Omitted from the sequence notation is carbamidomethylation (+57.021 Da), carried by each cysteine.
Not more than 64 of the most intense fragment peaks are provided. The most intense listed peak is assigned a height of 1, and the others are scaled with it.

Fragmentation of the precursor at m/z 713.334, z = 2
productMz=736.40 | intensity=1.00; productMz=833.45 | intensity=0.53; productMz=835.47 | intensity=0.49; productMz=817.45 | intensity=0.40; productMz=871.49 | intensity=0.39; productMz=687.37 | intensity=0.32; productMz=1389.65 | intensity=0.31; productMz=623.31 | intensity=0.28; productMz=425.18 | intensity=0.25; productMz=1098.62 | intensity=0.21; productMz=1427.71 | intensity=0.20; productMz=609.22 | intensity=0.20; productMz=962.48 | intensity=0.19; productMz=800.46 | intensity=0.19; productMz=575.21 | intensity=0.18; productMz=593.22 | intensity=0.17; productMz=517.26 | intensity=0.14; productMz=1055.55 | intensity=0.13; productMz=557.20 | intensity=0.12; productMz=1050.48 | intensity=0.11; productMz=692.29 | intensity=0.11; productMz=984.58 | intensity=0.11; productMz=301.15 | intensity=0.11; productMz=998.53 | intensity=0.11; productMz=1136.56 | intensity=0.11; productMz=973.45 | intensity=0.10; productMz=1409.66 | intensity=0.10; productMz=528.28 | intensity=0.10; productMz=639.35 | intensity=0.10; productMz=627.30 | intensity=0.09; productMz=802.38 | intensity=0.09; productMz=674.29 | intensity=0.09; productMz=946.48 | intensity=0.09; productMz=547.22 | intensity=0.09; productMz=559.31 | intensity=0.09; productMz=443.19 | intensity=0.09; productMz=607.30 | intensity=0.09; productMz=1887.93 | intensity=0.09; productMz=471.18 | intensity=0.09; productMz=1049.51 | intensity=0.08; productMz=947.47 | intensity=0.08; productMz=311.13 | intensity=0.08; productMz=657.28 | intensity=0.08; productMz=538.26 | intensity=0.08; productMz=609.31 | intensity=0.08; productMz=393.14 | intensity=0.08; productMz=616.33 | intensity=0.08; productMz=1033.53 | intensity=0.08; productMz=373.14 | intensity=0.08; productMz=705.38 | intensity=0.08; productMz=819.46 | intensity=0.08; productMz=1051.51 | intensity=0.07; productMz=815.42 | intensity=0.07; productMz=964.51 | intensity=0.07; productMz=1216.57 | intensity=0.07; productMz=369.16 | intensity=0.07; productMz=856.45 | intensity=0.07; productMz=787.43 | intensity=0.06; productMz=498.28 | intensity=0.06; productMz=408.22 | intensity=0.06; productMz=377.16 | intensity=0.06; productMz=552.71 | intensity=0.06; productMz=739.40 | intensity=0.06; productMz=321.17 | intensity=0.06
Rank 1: GMTSSEPISIM(+15.99)EK
Assignment confidence: very high, 99%
Molecular formula: C58H100N14O23S2 | Calculated mass: 1424.6527 Da | Protein match: Collagen alpha-1(XII) chain (COL12A1, Q99715) | Residues: 409-421 | Measured neutral mass: 1424.653 Da | Stretches of unproven order: G1-T3, S9-K13
What each peak is:
productMz=736.40 | intensity=1.00 | ion=y(6); productMz=833.45 | intensity=0.53 | ion=y(7); productMz=835.47 | intensity=0.49 | ion=none; productMz=817.45 | intensity=0.40 | ion=none; productMz=871.49 | intensity=0.39 | ion=none; productMz=687.37 | intensity=0.32 | ion=none; productMz=1389.65 | intensity=0.31 | ion=none; productMz=623.31 | intensity=0.28 | ion=y(5); productMz=425.18 | intensity=0.25 | ion=none; productMz=1098.62 | intensity=0.21 | ion=none; productMz=1427.71 | intensity=0.20 | ion=none; productMz=609.22 | intensity=0.20 | ion=none; productMz=962.48 | intensity=0.19 | ion=y(8); productMz=800.46 | intensity=0.19 | ion=none; productMz=575.21 | intensity=0.18 | ion=b(6)-H2O; productMz=593.22 | intensity=0.17 | ion=b(6); productMz=517.26 | intensity=0.14 | ion=none; productMz=1055.55 | intensity=0.13 | ion=none; productMz=557.20 | intensity=0.12 | ion=none; productMz=1050.48 | intensity=0.11 | ion=none; productMz=692.29 | intensity=0.11 | ion=none; productMz=984.58 | intensity=0.11 | ion=none; productMz=301.15 | intensity=0.11 | ion=none; productMz=998.53 | intensity=0.11 | ion=none; productMz=1136.56 | intensity=0.11 | ion=y(10); productMz=973.45 | intensity=0.10 | ion=none; productMz=1409.66 | intensity=0.10 | ion=none; productMz=528.28 | intensity=0.10 | ion=none; productMz=639.35 | intensity=0.10 | ion=none; productMz=627.30 | intensity=0.09 | ion=none; productMz=802.38 | intensity=0.09 | ion=none; productMz=674.29 | intensity=0.09 | ion=none; productMz=946.48 | intensity=0.09 | ion=none; productMz=547.22 | intensity=0.09 | ion=none; productMz=559.31 | intensity=0.09 | ion=y(5)-CH4SO; productMz=443.19 | intensity=0.09 | ion=none; productMz=607.30 | intensity=0.09 | ion=none; productMz=1887.93 | intensity=0.09 | ion=none; productMz=471.18 | intensity=0.09 | ion=none; productMz=1049.51 | intensity=0.08 | ion=y(9); productMz=947.47 | intensity=0.08 | ion=none; productMz=311.13 | intensity=0.08 | ion=none; productMz=657.28 | intensity=0.08 | ion=none; productMz=538.26 | intensity=0.08 | ion=none; productMz=609.31 | intensity=0.08 | ion=none; productMz=393.14 | intensity=0.08 | ion=none; productMz=616.33 | intensity=0.08 | ion=none; productMz=1033.53 | intensity=0.08 | ion=none; productMz=373.14 | intensity=0.08 | ion=none; productMz=705.38 | intensity=0.08 | ion=none; productMz=819.46 | intensity=0.08 | ion=none; productMz=1051.51 | intensity=0.07 | ion=none; productMz=815.42 | intensity=0.07 | ion=y(7)-H2O; productMz=964.51 | intensity=0.07 | ion=none; productMz=1216.57 | intensity=0.07 | ion=none; productMz=369.16 | intensity=0.07 | ion=none; productMz=856.45 | intensity=0.07 | ion=none; productMz=787.43 | intensity=0.06 | ion=none; productMz=498.28 | intensity=0.06 | ion=none; productMz=408.22 | intensity=0.06 | ion=y(7)-H2O(2+); productMz=377.16 | intensity=0.06 | ion=none; productMz=552.71 | intensity=0.06 | ion=none; productMz=739.40 | intensity=0.06 | ion=none; productMz=321.17 | intensity=0.06 | ion=none

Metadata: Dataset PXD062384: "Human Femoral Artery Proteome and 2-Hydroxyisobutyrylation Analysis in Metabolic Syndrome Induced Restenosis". Sample: Homo sapiens. enzyme=trypsin. The mass spectrometer was timsTOF Pro. Peaks come from MaxQuant's processed lists, in which most multiply charged fragments are given as 1+.